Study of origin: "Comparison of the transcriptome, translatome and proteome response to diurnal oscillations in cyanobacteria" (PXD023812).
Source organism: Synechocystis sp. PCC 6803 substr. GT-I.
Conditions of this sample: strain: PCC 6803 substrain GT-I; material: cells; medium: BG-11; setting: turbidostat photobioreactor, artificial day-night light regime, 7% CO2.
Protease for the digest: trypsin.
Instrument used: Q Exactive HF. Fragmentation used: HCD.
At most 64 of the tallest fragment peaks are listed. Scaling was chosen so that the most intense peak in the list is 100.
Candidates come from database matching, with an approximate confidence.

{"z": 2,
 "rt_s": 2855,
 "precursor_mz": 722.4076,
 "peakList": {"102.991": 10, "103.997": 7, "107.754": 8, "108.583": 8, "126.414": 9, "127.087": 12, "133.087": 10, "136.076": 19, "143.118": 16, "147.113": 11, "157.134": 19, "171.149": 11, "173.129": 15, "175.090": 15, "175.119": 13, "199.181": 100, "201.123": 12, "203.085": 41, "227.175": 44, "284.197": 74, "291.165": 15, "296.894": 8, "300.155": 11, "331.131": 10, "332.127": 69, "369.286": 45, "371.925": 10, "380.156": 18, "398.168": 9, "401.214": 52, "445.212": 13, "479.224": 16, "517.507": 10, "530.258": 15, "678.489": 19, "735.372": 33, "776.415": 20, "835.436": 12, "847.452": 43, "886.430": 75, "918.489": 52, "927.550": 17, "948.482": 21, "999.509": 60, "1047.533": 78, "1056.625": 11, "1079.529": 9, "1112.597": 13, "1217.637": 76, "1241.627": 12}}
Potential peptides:
1. LIGIEAAGESIVSGK [secure]
Mods: none; Precursor mass error: +1.8 ppm; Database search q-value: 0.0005; Species: Synechocystis sp.; Neutral mass: 1442.801 Da
Fragment matches: {"y1": 147.113, "a2": 199.181, "b2": 227.175, "b3": 284.197, "y3": 291.165, "GIE internal": 300.155, "y8": 776.415, "y9": 847.452, "y10": 918.489, "y11": 1047.533, "y13": 1217.637}